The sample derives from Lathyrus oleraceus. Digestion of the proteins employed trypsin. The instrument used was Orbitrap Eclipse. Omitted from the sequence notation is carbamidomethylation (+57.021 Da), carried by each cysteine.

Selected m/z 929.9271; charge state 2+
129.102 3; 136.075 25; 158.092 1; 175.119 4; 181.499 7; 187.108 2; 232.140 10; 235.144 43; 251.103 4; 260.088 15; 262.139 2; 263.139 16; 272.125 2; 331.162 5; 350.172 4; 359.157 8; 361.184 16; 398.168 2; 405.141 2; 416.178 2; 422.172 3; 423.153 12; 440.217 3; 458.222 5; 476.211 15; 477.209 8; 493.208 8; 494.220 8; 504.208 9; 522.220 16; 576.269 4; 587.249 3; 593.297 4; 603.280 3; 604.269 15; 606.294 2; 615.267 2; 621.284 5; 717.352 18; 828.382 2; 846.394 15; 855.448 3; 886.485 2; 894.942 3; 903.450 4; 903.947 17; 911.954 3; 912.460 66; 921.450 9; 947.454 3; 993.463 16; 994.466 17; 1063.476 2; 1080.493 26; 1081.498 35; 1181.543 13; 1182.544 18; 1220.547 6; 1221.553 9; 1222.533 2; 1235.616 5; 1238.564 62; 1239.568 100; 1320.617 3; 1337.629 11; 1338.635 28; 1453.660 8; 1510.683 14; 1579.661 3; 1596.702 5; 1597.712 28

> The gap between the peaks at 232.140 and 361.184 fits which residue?
The separation is 129.044, consistent with glutamate (E) at residue mass 129.043.

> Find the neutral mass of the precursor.
Take the m/z, subtract 1.00728, multiply what remains by 2, and you get 1857.840 Da.

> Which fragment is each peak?
y1: 175.119
y2: 232.140
y3: 361.184
y4: 476.211
y5: 604.269
y6: 717.352
y7: 846.394
y8: 993.463
y9: 1080.493
y10: 1181.543
y11: 1238.564
y12: 1337.629
y15: 1596.702
b2: 263.139
b3: 350.172
b5: 522.220
b6: 621.284
y1-NH3: 158.092
y7-H2O: 828.382
y9-NH3: 1063.476
y11-H2O: 1220.547
y12-NH3: 1320.617
b5-H2O: 504.208
b6-H2O: 603.280
a2: 235.144
a6: 593.297
YS internal: 251.103
SGD internal: 260.088
GDV internal: 272.125
SGDV internal: 359.157
YSGD internal: 423.153
immonium Y: 136.075
y8 isotope: 994.466
y9 isotope: 1081.498
y10 isotope: 1182.544

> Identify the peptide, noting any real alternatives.
- VYSGDVGTSFELQDEGR [confident]

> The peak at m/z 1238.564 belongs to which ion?
For m/z 1238.564, the assignment is y11: the last 11 residues (GTSFELQDEGR), charge 1+.